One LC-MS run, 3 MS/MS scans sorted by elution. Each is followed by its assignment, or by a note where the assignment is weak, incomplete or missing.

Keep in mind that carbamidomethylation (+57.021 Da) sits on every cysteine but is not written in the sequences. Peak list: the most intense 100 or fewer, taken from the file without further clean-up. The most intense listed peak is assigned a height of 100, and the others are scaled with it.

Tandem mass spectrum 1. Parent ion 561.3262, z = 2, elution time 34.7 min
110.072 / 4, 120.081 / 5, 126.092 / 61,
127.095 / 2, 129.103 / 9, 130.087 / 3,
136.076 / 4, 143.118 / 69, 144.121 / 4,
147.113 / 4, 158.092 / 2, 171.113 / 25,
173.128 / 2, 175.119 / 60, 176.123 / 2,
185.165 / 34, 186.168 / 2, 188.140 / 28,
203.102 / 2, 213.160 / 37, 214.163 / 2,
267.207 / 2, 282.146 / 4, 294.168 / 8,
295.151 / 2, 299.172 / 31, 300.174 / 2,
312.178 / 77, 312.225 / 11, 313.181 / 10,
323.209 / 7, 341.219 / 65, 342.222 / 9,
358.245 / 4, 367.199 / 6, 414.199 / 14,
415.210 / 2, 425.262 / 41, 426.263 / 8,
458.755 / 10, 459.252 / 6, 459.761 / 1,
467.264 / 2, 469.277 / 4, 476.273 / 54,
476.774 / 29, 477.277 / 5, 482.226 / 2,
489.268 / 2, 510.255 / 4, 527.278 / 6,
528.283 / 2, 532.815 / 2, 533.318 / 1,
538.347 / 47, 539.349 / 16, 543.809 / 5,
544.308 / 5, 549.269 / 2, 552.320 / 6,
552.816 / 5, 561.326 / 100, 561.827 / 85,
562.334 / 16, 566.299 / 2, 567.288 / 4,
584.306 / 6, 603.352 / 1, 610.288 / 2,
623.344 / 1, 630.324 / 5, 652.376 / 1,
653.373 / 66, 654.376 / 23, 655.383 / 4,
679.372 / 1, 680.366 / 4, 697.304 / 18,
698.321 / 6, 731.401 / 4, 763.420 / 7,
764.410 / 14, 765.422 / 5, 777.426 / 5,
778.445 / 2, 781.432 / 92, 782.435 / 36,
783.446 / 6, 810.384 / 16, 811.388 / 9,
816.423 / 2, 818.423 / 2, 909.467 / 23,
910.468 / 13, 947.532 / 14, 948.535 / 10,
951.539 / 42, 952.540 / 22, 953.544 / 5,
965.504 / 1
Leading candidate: GIK[Acetyl]QDLIHR
Match probability: 0.99
Next best: nothing close
Monoisotopic mass: 1120.6353 Da
Fragment matches: 110.072 immonium H; 126.092 immonium K(ac)-NH3; 127.095 immonium K(ac)-NH3 M+1; 143.118 a2; 144.121 a2 M+1; 158.092 y1-NH3; 171.113 b2; 175.119 y1; 176.123 y1 M+1; 294.168 y2-H2O; 295.151 y2-NH3; 299.172 int. K[Acetyl]Q; 300.174 int. K[Acetyl]Q M+1; 312.178 y2; 313.181 y2 M+1; 323.209 b3-H2O; 341.219 b3; 342.222 b3 M+1; 414.199 int. K[Acetyl]QD; 425.262 y3; 426.263 y3 M+1; 467.264 y7-H2O^2+; 469.277 b4; 476.273 y7^2+; 476.774 y7^2+ M+1; 477.277 y7^2+ M+2; 532.815 y8^2+; 533.318 y8^2+ M+1; 538.347 y4; 539.349 y4 M+1; 552.320 prec-H2O^2+; 561.326 prec^2+; 561.827 prec^2+ M+1; 566.299 b5-H2O; 584.306 b5; 653.373 y5; 654.376 y5 M+1; 655.383 y5 M+2; 679.372 b6-H2O; 680.366 b6-NH3; 763.420 y6-H2O; 764.410 y6-NH3; 781.432 y6; 782.435 y6 M+1; 947.532 b8; 948.535 b8 M+1; 951.539 y7; 952.540 y7 M+1; 953.544 y7 M+2

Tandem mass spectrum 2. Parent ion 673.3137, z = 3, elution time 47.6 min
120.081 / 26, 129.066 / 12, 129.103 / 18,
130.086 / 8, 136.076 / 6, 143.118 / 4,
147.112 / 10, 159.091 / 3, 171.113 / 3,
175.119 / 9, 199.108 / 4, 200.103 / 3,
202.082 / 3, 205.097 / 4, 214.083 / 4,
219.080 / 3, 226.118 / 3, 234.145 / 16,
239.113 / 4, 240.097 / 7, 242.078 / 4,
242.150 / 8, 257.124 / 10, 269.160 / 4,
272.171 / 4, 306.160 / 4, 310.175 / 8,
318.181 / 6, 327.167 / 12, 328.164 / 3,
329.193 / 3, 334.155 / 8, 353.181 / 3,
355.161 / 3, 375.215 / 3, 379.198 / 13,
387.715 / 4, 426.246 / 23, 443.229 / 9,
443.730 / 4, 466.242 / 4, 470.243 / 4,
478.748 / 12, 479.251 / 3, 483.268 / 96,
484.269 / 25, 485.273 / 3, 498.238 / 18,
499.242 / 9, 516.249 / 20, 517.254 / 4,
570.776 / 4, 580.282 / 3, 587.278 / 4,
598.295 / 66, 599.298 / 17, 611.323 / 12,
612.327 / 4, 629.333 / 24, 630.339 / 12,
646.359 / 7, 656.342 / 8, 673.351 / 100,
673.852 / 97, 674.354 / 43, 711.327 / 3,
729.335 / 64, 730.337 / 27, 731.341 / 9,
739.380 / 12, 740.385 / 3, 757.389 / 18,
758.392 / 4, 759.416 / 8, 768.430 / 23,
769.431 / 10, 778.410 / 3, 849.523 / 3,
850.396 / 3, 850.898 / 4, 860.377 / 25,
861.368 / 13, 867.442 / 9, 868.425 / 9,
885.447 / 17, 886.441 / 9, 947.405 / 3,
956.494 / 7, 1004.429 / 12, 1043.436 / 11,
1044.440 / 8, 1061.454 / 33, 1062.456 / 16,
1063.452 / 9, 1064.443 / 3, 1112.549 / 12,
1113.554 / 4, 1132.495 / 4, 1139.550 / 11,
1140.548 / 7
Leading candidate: TPMSVLQQAGGSMMDGPGPR picked at isotope +1
Match probability: 0.90
Next best: nothing close
Monoisotopic mass: 2015.9227 Da
Fragment matches: 129.066 int. AG; 171.113 a2; 175.119 y1; 199.108 b2; 200.103 int. QA; 202.082 int. GGS; 219.080 int. MS; 242.150 int. LQ; 257.124 int. QQ; 272.171 y2; 328.164 int. QQA; 329.193 y3; 426.246 y4; 466.242 y5-NH3; 483.268 y5; 484.269 y5 M+1; 485.273 y5 M+2; 498.238 b5-H2O; 499.242 b5-H2O M+1; 516.249 b5; 517.254 b5 M+1; 580.282 y6-H2O; 598.295 y6; 599.298 y6 M+1; 611.323 b6-H2O; 612.327 b6-H2O M+1; 629.333 b6; 630.339 b6 M+1; 656.342 int. PMSVLQ; 711.327 y7-H2O; 729.335 y7; 730.337 y7 M+1; 731.341 y7 M+2; 739.380 b7-H2O; 740.385 b7-H2O M+1; 757.389 b7; 758.392 b7 M+1; 860.377 y8; 867.442 b8-H2O; 868.425 b8-NH3; 885.447 b8; 947.405 y9; 956.494 b9; 1004.429 y10; 1043.436 y11-H2O; 1044.440 y11-H2O M+1; 1061.454 y11; 1062.456 y11 M+1; 1063.452 y11 M+2; 1132.495 y12; 1139.550 b12-H2O; 1140.548 b12-H2O M+1

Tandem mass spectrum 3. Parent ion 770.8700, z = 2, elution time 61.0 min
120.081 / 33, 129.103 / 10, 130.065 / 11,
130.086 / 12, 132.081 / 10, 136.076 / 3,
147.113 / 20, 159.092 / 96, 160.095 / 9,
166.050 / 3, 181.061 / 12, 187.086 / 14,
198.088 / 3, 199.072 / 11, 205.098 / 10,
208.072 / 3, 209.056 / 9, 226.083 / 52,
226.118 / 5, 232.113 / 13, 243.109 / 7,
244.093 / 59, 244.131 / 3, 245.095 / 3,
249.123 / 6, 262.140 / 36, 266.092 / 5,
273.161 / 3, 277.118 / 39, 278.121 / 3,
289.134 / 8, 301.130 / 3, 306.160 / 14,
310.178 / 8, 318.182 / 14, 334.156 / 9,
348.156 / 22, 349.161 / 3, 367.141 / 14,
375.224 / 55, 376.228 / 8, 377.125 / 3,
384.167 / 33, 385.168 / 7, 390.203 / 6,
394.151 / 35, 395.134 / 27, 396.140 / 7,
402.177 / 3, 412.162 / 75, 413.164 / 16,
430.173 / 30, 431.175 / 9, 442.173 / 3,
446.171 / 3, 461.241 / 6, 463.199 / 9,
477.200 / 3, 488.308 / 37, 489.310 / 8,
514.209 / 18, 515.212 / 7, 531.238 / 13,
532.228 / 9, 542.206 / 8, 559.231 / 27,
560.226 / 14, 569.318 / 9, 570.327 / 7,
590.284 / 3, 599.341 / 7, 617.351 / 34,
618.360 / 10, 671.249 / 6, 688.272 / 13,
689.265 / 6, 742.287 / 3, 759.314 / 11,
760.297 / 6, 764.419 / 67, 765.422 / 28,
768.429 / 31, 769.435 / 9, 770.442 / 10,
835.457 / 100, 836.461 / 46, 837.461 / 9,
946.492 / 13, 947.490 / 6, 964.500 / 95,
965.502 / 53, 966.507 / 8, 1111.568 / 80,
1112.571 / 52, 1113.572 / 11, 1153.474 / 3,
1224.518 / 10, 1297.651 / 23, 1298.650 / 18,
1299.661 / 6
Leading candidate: Q[Deamidated]NWFEAFEILDK
Match probability: 0.70
Next best: QN[Deamidated]WFEAFEILDK, probability 0.30
Too few site-determining ions to place the modification firmly.
Fragment matches (first sequence): 120.081 immonium F; 129.103 y1-H2O; 130.086 y1-NH3; 147.113 y1; 159.092 immonium W; 160.095 immonium W M+1; 226.083 b2-H2O; 244.093 b2; 244.131 y2-H2O; 245.095 b2 M+1; 249.123 int. FE-CO; 262.140 y2; 277.118 int. FE; 278.121 int. FE M+1; 301.130 int. NW; 306.160 int. WF-CO; 334.156 int. WF; 348.156 int. FEA; 349.161 int. FEA M+1; 375.224 y3; 376.228 y3 M+1; 390.203 int. FEI; 402.177 a3; 412.162 b3-H2O; 413.164 b3-H2O M+1; 430.173 b3; 431.175 b3 M+1; 461.241 int. AFEI; 463.199 int. WFE; 477.200 int. EAFE; 488.308 y4; 489.310 y4 M+1; 559.231 b4-H2O; 599.341 y5-H2O; 617.351 y5; 618.360 y5 M+1; 688.272 b5-H2O; 759.314 b6-H2O; 760.297 b6-NH3; 764.419 y6; 765.422 y6 M+1; 835.457 y7; 836.461 y7 M+1; 837.461 y7 M+2; 946.492 y8-H2O; 947.490 y8-H2O M+1; 964.500 y8; 965.502 y8 M+1; 966.507 y8 M+2; 1111.568 y9; 1112.571 y9 M+1; 1113.572 y9 M+2; 1297.651 y10; 1298.650 y10 M+1; 1299.661 y10 M+2

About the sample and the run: The biological material was derived from Homo sapiens. The proteins were cleaved with trypsin. Peptides were fragmented with HCD.